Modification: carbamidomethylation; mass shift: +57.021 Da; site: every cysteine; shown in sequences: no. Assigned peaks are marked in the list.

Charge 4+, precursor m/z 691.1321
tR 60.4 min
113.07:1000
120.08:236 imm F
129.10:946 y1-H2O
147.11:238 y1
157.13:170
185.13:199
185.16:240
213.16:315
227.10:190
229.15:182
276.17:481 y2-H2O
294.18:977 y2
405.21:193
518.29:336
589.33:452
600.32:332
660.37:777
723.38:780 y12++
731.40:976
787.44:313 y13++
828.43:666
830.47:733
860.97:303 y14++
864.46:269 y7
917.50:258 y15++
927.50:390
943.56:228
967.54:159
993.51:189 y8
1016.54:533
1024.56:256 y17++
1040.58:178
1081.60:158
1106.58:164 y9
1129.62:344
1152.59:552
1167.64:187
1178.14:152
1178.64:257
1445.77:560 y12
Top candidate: [+42.0106]-ALAMTALDVIFKPELLEGIREDFK
Conf.: good
PTMs: acetylation on the N-terminus
Molecular formula: C127H205N29O37S
Backbone bonds with an ion: 10 of 23
Species: Homo sapiens
Order not shown by the fragments: A1-L7, D8-V9, P13-L15, G18-D22

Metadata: Source species: Homo sapiens. The digesting enzyme was trypsin. Ions fragmented via HCD.